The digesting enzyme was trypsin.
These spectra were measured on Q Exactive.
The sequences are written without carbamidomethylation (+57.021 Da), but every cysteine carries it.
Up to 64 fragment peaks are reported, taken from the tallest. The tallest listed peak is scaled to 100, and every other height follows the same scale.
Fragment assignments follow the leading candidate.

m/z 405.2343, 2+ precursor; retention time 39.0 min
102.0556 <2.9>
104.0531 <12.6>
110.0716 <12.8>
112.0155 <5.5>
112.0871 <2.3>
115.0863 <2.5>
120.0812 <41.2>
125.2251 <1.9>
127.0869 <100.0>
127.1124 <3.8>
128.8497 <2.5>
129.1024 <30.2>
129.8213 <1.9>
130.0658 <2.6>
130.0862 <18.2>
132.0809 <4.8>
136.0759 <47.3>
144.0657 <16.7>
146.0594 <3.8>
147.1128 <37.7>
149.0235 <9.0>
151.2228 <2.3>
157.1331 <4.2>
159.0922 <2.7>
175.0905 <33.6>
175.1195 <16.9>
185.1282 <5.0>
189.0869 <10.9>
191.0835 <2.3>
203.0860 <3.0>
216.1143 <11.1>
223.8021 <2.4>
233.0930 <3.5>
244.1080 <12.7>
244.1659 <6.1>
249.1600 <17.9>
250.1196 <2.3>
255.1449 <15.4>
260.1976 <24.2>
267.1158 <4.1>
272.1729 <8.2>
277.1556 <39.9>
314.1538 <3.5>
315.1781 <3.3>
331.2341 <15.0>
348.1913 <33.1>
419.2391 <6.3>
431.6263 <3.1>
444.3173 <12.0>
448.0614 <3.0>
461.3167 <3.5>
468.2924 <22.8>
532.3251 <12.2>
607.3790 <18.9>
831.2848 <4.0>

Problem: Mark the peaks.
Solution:
- 147.1128: y1+ +K
- 260.1976: y2+ +L
- 331.2341: y3+ +A
- 444.3173: y4+ +L
- 607.3790: y5+ +Y
- 203.0860: b2+ +AM
- 129.1024: y1-H2O+
- 130.0862: y1-NH3+
- 175.0905: a2+
- 348.1913: int YLA
- 104.0531: immonium M
- 136.0759: immonium Y

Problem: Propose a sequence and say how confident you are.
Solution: AMYLALK
Conf.: 0.99

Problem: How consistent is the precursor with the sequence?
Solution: Theoretical m/z 405.2331; mass error +2.9 ppm.

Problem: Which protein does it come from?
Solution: Glucose-6-phosphate isomerase (pgi, S6A839, Treponema pedis), residues 162 to 168.

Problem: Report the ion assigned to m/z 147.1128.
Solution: It is y1+ at m/z 147.1128: the last residue (K), charge 1+.